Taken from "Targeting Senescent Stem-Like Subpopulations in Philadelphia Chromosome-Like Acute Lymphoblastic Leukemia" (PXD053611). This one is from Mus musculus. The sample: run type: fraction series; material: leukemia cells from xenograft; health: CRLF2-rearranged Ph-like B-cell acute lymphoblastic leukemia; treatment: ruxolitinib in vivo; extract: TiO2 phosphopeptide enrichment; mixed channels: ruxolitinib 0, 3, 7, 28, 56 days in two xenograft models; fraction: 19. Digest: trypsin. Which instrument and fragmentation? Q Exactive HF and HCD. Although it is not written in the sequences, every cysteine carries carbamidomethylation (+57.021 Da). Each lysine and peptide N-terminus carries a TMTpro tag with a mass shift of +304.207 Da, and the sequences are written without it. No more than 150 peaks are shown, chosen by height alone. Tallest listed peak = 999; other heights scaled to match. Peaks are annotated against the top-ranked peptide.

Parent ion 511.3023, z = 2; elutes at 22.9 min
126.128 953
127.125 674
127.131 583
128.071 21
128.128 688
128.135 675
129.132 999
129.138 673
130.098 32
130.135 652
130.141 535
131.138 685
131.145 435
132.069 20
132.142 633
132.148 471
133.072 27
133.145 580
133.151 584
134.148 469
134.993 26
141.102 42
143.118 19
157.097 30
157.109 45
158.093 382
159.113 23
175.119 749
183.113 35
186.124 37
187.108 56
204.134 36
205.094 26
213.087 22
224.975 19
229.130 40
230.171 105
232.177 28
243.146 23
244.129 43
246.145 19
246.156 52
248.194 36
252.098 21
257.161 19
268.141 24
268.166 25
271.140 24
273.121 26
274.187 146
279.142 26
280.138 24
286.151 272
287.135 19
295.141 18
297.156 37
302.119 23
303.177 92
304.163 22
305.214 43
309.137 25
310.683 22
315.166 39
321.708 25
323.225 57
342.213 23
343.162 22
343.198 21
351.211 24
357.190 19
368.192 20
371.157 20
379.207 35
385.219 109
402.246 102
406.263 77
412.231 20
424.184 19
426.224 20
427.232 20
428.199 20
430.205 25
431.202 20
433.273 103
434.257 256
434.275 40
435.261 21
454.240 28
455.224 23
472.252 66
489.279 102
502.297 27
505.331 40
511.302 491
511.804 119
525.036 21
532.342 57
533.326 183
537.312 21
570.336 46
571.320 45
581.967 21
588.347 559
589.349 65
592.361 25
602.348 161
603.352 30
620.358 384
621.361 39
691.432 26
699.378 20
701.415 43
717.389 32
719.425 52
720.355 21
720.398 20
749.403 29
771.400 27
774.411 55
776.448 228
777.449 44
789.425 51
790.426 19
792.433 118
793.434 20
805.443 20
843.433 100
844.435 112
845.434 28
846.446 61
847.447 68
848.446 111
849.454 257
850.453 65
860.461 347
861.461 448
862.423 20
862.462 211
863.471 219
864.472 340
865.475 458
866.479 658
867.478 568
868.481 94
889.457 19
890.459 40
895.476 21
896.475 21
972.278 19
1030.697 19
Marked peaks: tag reporter (126.128) | tag reporter (127.125) | tag reporter (127.131) | tag reporter (128.128) | tag reporter (128.135) | tag reporter (129.132) | tag reporter (129.138) | tag reporter (130.135) | tag reporter (130.141) | tag reporter (131.138) | tag reporter (131.145) | tag reporter (132.142) | tag reporter (132.148) | tag reporter (133.145) | tag reporter (133.151) | tag reporter (134.148) | internal-VG (157.097) | y(1)-18 (157.109) | y(1)-17 (158.093) | internal-VS-28 (159.113) | y(1) (175.119) | internal-VS (187.108) | y(2)-17 (229.130) | internal-SVG (244.129) | y(2) (246.156) | y(3)-17 (286.151) | y(3) (303.177) | intact tag (305.214) | internal-SVGA (315.166) | internal-VSVG (343.198) | y(4)-17 (385.219) | y(4) (402.246) | a(1) (406.263) | b(1) (434.257) | b(1) isotope (435.261) | y(5)-17 (472.252) | y(5) (489.279) | p-18^2+ (502.297) | a(2) (505.331) | p^2+ (511.302) | p^2+ isotope (511.804) | b(2) (533.326) | y(6)-18 (570.336) | y(6)-17 (571.320) | y(6) (588.347) | y(6) isotope (589.349) | a(3) (592.361) | b(3)-18 (602.348) | b(3)-18 isotope (603.352) | b(3) (620.358) | b(3) isotope (621.361) | a(4) (691.432) | b(4)-18 (701.415) | b(4) (719.425) | b(5) (776.448) | b(5) isotope (777.449)
Putative peptide: EVSVGAR 99%
Modifications: only the fixed ones
Chemical formula: C37[13C]7H77N11[15N]2O14
Precursor error: +1.2 ppm
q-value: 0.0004
Source protein: RRP12-like protein (Rrp12, Q6P5B0)
Protein positions: 869-875
Species: Mus musculus
Measured neutral mass: 1020.590 Da
Residues whose order the peaks leave open: none